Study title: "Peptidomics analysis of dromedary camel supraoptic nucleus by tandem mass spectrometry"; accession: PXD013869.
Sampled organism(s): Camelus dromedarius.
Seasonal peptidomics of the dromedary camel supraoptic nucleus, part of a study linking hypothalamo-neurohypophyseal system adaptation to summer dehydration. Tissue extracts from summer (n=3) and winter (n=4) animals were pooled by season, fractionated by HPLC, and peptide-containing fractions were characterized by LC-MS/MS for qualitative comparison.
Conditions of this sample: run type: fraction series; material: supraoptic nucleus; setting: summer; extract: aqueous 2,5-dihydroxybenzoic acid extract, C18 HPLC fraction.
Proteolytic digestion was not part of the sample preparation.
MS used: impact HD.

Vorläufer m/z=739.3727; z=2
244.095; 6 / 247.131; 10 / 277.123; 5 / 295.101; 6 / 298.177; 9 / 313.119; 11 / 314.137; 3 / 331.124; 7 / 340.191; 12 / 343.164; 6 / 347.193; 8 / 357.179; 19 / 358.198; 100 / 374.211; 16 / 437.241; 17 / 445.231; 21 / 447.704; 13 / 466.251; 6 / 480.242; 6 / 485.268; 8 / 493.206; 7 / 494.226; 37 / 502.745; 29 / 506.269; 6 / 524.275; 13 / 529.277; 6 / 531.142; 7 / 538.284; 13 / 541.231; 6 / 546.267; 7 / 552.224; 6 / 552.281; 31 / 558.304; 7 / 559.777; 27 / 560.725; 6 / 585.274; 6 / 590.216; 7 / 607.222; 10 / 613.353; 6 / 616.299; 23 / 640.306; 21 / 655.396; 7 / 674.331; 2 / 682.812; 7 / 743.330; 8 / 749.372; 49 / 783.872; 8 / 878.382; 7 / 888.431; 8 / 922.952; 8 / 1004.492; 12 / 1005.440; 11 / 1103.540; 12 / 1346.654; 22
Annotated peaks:
- y2, 247.13
- y9²⁺, 524.28
- y12²⁺, 682.81
- b3, 374.21
- b5, 546.27
- b6, 674.33
- b9, 1004.49
- b9²⁺, 502.75
- b10, 1103.54
- b10²⁺, 552.28
- b11²⁺, 616.30
- b12, 1346.65
- y3-H2O, 357.18
- b9-NH3²⁺, 494.23
- int(SEN-H2O), 313.12
- int(SEN), 331.12
- int(ENV), 343.16
Candidates:
  ILM(ox)GDKSENVQDL 99%
Matched intensity: 36% | Cleavages seen: 9 of 12 | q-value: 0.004 | Observed mass: 1476.731 Da | Stretches of unproven order: L2-M3, S7-N9